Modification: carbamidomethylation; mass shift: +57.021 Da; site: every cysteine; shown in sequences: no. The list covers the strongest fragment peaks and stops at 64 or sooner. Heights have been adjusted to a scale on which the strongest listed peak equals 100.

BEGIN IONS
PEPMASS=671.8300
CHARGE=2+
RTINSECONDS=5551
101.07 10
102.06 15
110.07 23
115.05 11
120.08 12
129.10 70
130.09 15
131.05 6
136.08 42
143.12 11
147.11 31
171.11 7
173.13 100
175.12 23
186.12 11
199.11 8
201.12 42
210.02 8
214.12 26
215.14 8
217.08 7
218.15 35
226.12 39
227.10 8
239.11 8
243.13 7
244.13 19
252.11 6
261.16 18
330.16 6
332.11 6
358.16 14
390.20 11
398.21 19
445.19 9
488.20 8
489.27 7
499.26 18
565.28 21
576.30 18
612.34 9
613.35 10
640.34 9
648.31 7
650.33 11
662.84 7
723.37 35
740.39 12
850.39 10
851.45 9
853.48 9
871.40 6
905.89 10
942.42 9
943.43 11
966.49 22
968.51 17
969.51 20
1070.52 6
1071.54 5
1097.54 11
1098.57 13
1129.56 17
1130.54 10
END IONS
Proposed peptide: [Carbamyl]-AVYDKFSVGDAK
Certainty: strong, 90%
Modified residues: carbamylation on the N-terminus
Molecular formula: C60H91N15O20
Intensity explained: 46%
Backbone bonds with an ion: 9 of 11
Taxon: Homo sapiens
Order taken from the database: D4-K5, G9-D10
Interpreted peaks:
y1 147.11
y2 218.15
y4 390.20
y5 489.27
y6 576.30
y7 723.37
y9 966.49
y10 1129.56
y10^2 565.28
b1 115.05
b2 214.12
y1-18 129.10
y1-17 130.09
y2-17 201.12
a2 186.12
internal-SVG-18 226.12
internal-SVG 244.13
imm F 120.08
imm Y 136.08

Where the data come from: Taxonomy: Homo sapiens. The sample: material: saphenous vein tissue; clinical group: normal saphenous vein; extract: 4 M guanidine hydrochloride extract. For these spectra the fragmentation method was HCD.